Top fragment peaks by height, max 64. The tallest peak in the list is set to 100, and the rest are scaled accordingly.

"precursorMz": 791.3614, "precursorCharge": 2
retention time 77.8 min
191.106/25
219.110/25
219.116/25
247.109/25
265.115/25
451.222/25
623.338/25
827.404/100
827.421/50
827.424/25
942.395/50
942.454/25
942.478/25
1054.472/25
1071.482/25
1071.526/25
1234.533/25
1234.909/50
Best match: AFEYEDGFTAFER, 90%
Modified residues: none; Chemical formula: C73H96N16O24; Theoretical neutral mass: 1580.6783 Da; Bond coverage: 5 of 12; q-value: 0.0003; Neutral mass: 1580.708 Da; Residues whose order the peaks leave open: A1-F2, E5-D6, G7-A10, F11-R13
Annotated peaks:
b(2)	219.110
y(3)	451.222
y(7)	827.404
y(9)	1071.482
y(10)	1234.533

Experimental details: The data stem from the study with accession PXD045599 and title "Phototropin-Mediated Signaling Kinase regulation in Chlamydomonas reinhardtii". Sample species: Chlamydomonas reinhardtii. Proteins were proteolysed with trypsin. MS/MS acquired on TripleTOF 5600.